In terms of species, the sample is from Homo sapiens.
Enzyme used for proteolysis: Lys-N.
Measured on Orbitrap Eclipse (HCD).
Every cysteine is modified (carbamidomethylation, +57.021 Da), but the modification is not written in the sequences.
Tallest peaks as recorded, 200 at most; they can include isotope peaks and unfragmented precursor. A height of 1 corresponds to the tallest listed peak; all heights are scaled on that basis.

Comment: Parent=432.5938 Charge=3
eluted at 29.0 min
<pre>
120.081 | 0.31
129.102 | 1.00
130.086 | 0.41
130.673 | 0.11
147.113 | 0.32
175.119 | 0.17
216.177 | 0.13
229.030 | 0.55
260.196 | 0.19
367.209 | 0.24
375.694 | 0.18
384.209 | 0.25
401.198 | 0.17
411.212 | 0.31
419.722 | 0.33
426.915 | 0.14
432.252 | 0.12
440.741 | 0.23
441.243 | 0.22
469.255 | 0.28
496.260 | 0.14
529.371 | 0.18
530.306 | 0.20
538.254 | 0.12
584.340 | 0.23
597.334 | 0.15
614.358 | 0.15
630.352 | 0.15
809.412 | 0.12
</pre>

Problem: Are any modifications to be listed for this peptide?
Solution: No reportable modification.

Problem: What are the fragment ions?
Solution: 129.102 y1-H2O | 130.086 y1-NH3 | 147.113 y1 | 260.196 y2 | 375.694 b7-NH3(2+) | 384.209 b7(2+) | 411.212 b8-NH3(2+) | 419.722 b8(2+) | 426.915 parent-NH3(3+) | 469.255 b9(2+) | 529.371 y5 | 584.340 y11(2+) | 630.352 b6

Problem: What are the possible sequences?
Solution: KGTEITHAVVIK (prob. 0.99)

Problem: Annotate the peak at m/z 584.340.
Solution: For m/z 584.340, the assignment is y11(2+): the last 11 residues (GTEITHAVVIK), charge 2+.

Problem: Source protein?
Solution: Eukaryotic translation initiation factor 3 subunit C-like protein (EIF3CL, B5ME19), residues 321 to 332; the same sequence is also encoded elsewhere (other genes: 1).